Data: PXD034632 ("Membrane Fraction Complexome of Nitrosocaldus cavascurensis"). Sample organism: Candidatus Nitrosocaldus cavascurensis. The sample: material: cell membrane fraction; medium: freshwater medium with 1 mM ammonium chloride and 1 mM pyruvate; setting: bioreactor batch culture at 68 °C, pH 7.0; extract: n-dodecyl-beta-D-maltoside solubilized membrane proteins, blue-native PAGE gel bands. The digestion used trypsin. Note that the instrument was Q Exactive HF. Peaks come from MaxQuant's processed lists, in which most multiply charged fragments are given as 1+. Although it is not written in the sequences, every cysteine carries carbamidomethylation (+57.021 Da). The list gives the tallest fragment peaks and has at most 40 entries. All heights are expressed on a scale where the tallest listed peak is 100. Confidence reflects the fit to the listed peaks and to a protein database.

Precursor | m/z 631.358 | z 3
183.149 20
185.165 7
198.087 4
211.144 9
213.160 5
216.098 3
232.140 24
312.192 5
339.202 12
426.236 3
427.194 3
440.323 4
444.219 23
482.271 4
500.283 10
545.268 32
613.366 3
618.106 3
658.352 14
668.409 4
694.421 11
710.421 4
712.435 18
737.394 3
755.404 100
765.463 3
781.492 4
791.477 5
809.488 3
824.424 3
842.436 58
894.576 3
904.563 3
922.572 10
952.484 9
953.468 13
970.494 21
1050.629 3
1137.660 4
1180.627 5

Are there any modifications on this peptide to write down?
The answer is no.

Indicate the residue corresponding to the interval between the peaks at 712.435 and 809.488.
The difference is 97.053, which corresponds to proline (P), residue mass 97.053.

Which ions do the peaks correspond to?
y2 232.140; y4 444.219; y5 545.268; y6 658.352; y7 755.404; y8 842.436; y9 970.494; y11 1180.627; b2 213.160; b4 440.323; b7 712.435; b8 809.488; b9 922.572; b10 1050.629; b11 1137.660; y4-NH3 427.194; y7-H2O 737.394; y8-H2O 824.424; y9-H2O 952.484; y9-NH3 953.468; b7-H2O 694.421; b8-H2O 791.477; b9-H2O 904.563; a2 185.165; a8 781.492; a9 894.576; internal PI-CO 183.149; internal QS-H2O 198.087; internal PI 211.144; internal QS 216.098; internal TPI 312.192; internal PIQ 339.202; internal PIQS 426.236

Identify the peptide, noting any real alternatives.
#1 VLKVNGTPIQSPITPDGR (prob. 99%)